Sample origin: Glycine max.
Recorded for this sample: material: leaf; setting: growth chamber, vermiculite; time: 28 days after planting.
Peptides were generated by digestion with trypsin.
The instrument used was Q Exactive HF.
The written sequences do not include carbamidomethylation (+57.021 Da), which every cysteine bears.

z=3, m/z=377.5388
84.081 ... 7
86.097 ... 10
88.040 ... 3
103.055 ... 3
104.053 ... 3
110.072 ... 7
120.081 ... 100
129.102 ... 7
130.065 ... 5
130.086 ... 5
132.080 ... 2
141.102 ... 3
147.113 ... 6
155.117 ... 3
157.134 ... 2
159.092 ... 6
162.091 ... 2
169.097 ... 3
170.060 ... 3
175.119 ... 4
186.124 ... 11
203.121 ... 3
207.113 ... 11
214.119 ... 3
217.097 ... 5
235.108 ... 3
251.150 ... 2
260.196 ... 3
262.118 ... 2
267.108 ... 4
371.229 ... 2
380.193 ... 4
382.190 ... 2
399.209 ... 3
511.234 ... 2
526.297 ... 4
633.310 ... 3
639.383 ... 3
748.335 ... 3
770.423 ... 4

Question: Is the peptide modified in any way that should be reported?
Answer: No modification to report.

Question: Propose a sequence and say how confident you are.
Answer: FNVMLHELK, 0.99

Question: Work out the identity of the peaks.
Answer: imm(K-NH3) (84.081), imm(L/I) (86.097), imm(M) (104.053), imm(H) (110.072), imm(F) (120.081), y1-H2O (129.102), y1-NH3 (130.086), y1 (147.113), internal NV-CO (186.124), internal NV (214.119), internal LH (251.150), y2 (260.196), b2 (262.118), internal HE (267.108), y3-H2O (371.229), internal LHE (380.193), internal MLH (382.190), internal MLHE (511.234), y4 (526.297), y5 (639.383), y6 (770.423)

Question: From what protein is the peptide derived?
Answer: Carbamoyl phosphate synthase arginine-specific large chain, chloroplastic (LOC100819867, K7M387), residues 764 to 772 (not unique: other genes encoding it, 1).

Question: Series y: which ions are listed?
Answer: y1, y2, y4, y5 and y6.